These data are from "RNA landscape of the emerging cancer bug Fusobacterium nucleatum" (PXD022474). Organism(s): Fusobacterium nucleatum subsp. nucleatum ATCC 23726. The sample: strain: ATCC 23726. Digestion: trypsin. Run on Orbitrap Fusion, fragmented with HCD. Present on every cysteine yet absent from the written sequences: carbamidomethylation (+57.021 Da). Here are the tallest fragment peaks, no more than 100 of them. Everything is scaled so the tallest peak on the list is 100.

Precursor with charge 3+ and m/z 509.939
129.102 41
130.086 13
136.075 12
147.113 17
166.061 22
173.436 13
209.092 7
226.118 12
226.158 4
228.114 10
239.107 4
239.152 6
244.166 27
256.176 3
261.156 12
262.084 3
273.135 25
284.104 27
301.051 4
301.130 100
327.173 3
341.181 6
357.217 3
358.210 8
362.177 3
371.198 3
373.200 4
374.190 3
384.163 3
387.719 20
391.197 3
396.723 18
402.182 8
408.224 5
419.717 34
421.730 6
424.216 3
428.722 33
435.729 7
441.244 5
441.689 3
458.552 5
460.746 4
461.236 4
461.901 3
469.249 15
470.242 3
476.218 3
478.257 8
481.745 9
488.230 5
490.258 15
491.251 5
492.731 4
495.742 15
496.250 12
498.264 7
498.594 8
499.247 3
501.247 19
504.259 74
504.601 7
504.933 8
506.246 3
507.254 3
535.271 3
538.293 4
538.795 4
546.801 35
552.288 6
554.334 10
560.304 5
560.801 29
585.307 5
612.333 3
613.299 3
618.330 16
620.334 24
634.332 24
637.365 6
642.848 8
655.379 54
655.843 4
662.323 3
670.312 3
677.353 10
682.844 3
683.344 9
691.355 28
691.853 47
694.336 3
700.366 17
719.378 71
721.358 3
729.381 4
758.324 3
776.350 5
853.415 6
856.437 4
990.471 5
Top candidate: VREAEREHIFNK
How sure: 99%
PTMs: none
Bond coverage: 8 of 11
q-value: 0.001
Residues whose order the peaks leave open: V1-R2, E3-E5
Explained peaks:
ion	m/z
y1-H2O	129.102
y1-NH3	130.086
y1	147.113
b2-NH3	239.152
b2	256.176
y2	261.156
b6(2+)	371.198
y3-NH3	391.197
y3	408.224
b7(2+)	435.729
b8-NH3(2+)	495.742
b8(2+)	504.259
b9-NH3(2+)	552.288
b9(2+)	560.801
b5	585.307
b10(2+)	634.332
b11-NH3(2+)	682.844
b11(2+)	691.355
b7-NH3	853.415
b8-NH3	990.471